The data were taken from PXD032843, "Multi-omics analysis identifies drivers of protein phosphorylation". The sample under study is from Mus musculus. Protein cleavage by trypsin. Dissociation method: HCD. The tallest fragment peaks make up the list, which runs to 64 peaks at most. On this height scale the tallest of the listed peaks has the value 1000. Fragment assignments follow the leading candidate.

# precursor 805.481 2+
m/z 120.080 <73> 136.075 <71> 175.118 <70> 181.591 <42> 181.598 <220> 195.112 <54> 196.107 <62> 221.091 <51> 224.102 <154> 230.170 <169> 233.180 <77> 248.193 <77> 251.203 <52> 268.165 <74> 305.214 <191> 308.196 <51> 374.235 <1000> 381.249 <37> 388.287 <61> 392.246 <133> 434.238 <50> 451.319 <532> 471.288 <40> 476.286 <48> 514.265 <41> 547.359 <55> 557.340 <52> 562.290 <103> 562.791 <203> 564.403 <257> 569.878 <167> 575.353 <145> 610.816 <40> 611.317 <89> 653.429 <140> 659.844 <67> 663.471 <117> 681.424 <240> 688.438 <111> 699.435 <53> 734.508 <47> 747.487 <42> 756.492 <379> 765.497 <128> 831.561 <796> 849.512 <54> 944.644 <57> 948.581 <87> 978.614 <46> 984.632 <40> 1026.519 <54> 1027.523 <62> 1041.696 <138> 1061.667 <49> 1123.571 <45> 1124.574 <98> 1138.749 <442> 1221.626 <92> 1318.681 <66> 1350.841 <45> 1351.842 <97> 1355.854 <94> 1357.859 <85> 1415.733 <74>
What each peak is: 451.319 [y1 +K[+304.2071]]; 564.403 [y2 +I]; 663.471 [y3 +V]; 734.508 [y4 +A]; 831.561 [y5 +P]; 944.644 [y6 +L]; 1041.696 [y7 +P]; 1138.749 [y8 +P]; 569.878 [y8^2]; 471.288 [b2-H3PO4]; 681.424 [b4-H3PO4]; 849.512 [b6-H3PO4]; 948.581 [b7-H3PO4]; 1061.667 [b8-H3PO4]; 756.492 [p-H3PO4^2]; 195.112 [internal PP]; 268.165 [internal PAV]; 308.196 [internal PPL]; 381.249 [internal LPAV]; 476.286 [internal PPLPA]; 575.353 [internal PPLPAV]; 305.214 [intact tag]
Putative peptide: [+304.2071]-S[+79.9663]PPLPAVIK[+304.2071]
Reliability: 99%
Close rivals: n/a
Theoretical neutral mass: 1608.9501 Da; Neutral mass: 1608.947 Da; Residues the ladder does not order: none